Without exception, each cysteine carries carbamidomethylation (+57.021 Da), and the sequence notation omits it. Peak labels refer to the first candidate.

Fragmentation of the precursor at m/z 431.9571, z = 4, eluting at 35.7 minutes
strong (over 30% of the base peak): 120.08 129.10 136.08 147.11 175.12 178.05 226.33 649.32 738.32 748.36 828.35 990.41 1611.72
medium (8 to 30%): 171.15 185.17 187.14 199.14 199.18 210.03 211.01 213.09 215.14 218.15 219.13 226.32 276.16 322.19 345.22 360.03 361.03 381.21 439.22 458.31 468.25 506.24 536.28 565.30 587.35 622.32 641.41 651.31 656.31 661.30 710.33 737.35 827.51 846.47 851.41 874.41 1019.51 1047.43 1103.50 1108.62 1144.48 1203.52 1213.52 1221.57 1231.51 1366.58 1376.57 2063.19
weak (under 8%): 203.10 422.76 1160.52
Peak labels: y(1) +K at 147.11, y(2) +A at 218.15, y(3) +Y at 381.21, y(4) +S at 468.25, y(5) +P at 565.30, y(6) +G at 622.32, y(7) +D at 737.35, y(8) +H at 874.41, y(14) at 1611.72, b(7) at 851.41, b(9) +HD at 1103.50, b(10) +G at 1160.52, y(1)-H2O at 129.10, int(SRFD) at 506.24, immonium F at 120.08, immonium Y at 136.08
Candidate sequences:
#1 ISRFDTMHDGPSYAK - very high
Modified residues: none; Error: +0.3 ppm; Intensity explained: 36%; Precursor neutral mass: 1723.799 Da; Residues whose order the peaks leave open: S2-M7

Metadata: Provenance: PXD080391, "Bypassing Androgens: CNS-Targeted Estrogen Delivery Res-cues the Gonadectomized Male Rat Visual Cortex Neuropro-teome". Organism of origin: Rattus norvegicus. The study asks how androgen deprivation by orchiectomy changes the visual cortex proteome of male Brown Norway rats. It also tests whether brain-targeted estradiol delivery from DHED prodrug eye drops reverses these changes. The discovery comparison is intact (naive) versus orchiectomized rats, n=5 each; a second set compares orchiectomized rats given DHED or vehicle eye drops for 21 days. Conditions of this sample: strain: Brown Norway; material: visual cortex. The proteins were cleaved with trypsin. The mass spectrometer was Orbitrap Exploris 480.